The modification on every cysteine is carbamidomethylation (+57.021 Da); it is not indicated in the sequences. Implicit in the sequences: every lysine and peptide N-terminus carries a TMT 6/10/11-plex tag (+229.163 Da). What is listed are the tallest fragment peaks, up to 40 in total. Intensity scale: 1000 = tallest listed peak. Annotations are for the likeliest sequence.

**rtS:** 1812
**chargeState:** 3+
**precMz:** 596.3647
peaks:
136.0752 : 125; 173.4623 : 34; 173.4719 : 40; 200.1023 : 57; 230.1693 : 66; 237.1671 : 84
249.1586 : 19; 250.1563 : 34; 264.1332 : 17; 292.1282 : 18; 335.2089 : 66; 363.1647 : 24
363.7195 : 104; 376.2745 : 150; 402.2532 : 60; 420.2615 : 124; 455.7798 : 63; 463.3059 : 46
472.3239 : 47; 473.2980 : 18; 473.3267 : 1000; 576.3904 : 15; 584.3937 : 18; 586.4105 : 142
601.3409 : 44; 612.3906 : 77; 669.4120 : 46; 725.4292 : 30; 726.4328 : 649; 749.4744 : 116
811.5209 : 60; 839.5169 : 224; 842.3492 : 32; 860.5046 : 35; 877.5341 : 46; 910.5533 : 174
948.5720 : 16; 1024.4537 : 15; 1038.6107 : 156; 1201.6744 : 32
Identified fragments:
m/z 376.2745: y1
m/z 473.3267: y2
m/z 237.1671: y2^2+
m/z 586.4105: y3
m/z 749.4744: y4
m/z 877.5341: y5
m/z 948.5720: y6
m/z 402.2532: b2
m/z 612.3906: b4
m/z 669.4120: b5
m/z 726.4328: b6
m/z 839.5169: b7
m/z 910.5533: b8
m/z 1038.6107: b9
m/z 1201.6744: b10
m/z 860.5046: y5-NH3
m/z 584.3937: a4
m/z 811.5209: a7
m/z 200.1023: internal AQ
m/z 264.1332: internal QY-CO
m/z 292.1282: internal QY
m/z 363.1647: internal AQY
m/z 136.0752: imm Y
m/z 230.1693: cleaved tag
Proposed sequence: TAPIGGLAQYLPK
Conf.: high
Chemical formula: C78[13C]8H141N17[15N]2O21 | Calculated mass: 1786.0759 Da | Precursor error: -2.0 ppm | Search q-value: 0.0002 | Observed mass: 1786.072 Da | Order not shown by the fragments: T1-A2, P3-I4

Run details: The biological source of the sample is Thermochaetoides thermophila. Experimental condition: strain: CGMCC 3.17990; material: mycelium; medium: CCM medium; time: 3 days growth; temperature: 30, 50 and 55 °C mixed in one TMT set; fraction: 10. The peptides come from proteins digested with trypsin. The instrument in this experiment was Q Exactive Plus; ions were fragmented by HCD.